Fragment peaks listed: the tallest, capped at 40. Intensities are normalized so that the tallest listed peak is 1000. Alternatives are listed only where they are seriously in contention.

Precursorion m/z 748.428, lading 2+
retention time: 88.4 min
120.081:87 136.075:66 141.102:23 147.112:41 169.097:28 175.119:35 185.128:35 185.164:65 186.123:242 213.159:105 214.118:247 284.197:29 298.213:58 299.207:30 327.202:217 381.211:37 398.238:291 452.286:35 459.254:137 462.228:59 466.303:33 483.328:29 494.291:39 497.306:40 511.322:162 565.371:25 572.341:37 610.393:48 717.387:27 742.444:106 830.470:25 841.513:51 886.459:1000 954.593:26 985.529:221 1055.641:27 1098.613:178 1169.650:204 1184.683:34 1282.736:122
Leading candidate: NVLALVPVIDETGR - very strong
Theoretical neutral mass: 1494.8406 Da; Backbone bonds with an ion: 7 of 13
Fragment assignments:
120.081:87 [n/a] 136.075:66 [n/a] 141.102:23 [n/a] 147.112:41 [n/a] 169.097:28 [n/a] 175.119:35 [y1] 185.128:35 [int. LA] 185.164:65 [int. VL-CO] 186.123:242 [a2] 213.159:105 [int. VL] 214.118:247 [b2] 284.197:29 [int. VLA] 298.213:58 [int. LAL] 299.207:30 [a3] 327.202:217 [b3] 381.211:37 [b4-NH3] 398.238:291 [b4] 452.286:35 [n/a] 459.254:137 [n/a] 462.228:59 [y4] 466.303:33 [n/a] 483.328:29 [a5] 494.291:39 [b5-NH3] 497.306:40 [n/a] 511.322:162 [b5] 565.371:25 [n/a] 572.341:37 [n/a] 610.393:48 [b6] 717.387:27 [n/a] 742.444:106 [n/a] 830.470:25 [n/a] 841.513:51 [n/a] 886.459:1000 [y8] 954.593:26 [n/a] 985.529:221 [y9] 1055.641:27 [n/a] 1098.613:178 [y10] 1169.650:204 [y11] 1184.683:34 [n/a] 1282.736:122 [y12]

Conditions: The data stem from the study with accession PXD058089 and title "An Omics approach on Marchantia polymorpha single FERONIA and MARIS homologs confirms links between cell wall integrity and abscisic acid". Species sampled: Marchantia polymorpha. The sample: run type: fraction series; material: thallus with rhizoids; pooled conditions: Tak-1, Tak-2, Mpfer-1, Mpmri-1; extract: strong cation exchange fractionation; fraction: SCX fraction 7. Protease used: trypsin. Note that the data were acquired on Q Exactive Plus with HCD fragmentation.